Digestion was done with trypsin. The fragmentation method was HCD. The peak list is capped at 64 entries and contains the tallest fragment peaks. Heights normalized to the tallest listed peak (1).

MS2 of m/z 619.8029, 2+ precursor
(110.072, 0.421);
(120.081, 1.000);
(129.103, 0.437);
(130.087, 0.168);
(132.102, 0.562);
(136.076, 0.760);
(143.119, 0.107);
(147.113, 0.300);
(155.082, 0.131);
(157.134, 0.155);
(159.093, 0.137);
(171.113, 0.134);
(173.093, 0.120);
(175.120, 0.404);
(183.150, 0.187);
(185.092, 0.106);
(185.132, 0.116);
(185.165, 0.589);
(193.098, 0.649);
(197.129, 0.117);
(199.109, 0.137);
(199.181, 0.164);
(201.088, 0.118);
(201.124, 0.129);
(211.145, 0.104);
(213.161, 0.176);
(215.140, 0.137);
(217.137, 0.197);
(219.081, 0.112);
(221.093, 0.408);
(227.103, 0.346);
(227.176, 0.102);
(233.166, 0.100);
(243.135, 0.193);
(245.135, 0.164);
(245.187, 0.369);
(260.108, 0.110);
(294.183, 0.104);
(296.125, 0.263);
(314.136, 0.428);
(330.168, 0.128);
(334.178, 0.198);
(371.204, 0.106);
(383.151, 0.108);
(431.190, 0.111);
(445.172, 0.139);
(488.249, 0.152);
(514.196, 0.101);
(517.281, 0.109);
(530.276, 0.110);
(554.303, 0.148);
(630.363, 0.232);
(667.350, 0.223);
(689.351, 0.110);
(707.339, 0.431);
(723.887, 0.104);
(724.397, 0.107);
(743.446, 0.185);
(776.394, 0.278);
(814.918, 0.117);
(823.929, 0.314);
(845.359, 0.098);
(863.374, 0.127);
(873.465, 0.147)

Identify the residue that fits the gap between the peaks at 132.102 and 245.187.
A residue mass of 113.084, that of leucine or isoleucine (L/I), matches the observed gap of 113.085.

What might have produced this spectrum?
- GYIESPESMLL: firm, 99%

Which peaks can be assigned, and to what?
132.102: y1 | 136.076: immonium Y | 193.098: a2 | 221.093: b2 | 227.176: y2-H2O | 245.187: y2 | 296.125: internal ESP-H2O | 314.136: internal ESP | 330.168: internal IES | 334.178: b3 | 689.351: y6 | 776.394: y7 | 863.374: b8

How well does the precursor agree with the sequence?
The mass error is +1.0 ppm, as the calculated m/z is 619.8023.

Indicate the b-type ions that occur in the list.
b2, b3 and b8.